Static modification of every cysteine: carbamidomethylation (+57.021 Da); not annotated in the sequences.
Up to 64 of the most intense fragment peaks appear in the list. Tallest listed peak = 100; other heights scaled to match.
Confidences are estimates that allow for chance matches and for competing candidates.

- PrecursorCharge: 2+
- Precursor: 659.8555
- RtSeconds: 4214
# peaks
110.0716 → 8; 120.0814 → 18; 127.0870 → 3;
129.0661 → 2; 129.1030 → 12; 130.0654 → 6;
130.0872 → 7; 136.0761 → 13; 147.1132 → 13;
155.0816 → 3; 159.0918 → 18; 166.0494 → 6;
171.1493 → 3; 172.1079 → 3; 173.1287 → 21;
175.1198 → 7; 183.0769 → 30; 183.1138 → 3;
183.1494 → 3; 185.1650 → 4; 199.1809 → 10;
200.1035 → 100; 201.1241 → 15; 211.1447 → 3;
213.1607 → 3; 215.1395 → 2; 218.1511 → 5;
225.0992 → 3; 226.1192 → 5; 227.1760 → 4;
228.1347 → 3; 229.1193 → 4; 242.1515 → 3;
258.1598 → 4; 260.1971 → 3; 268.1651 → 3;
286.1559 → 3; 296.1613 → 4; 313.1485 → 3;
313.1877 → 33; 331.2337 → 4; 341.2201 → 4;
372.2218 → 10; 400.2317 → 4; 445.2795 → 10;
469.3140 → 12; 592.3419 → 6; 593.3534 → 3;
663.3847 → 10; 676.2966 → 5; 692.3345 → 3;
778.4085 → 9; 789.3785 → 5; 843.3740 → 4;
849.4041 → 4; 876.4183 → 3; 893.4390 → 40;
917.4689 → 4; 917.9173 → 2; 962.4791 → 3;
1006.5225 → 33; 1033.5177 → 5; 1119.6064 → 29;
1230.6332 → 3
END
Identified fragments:
147.1132 y1
218.1511 y2
331.2337 y3
445.2795 y4
592.3419 y5
663.3847 y6
778.4085 y7
893.4390 y8
1006.5225 y9
1119.6064 y10
200.1035 b2
313.1877 b3
129.1030 y1-H2O
130.0872 y1-NH3
201.1241 y2-NH3
876.4183 y8-NH3
1230.6332 y11-NH3
183.0769 b2-NH3
296.1613 b3-NH3
172.1079 a2
199.1809 internal LI-CO
227.1760 internal LI
228.1347 internal NL
229.1193 internal ID
242.1515 internal QL
120.0814 F immonium
Possible identities:
* AQLIDDAFNLAK [confident]
Mods: none
Formula: C59H95N15O19
Monoisotopic mass: 1317.6929 Da
Mass error: +2.7 ppm
Share of listed intensity explained: 67%
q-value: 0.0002
Source protein: Aminopeptidase (anpepb.1, A4FUN4)
Organism: Danio rerio
Order taken from the database: A1-Q2

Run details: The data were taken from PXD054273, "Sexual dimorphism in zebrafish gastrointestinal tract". Organism: Danio rerio. Experimental condition: material: gastrointestinal tract. Proteins were cut into peptides with trypsin. Instrument = Q Exactive HF; fragmentation = HCD.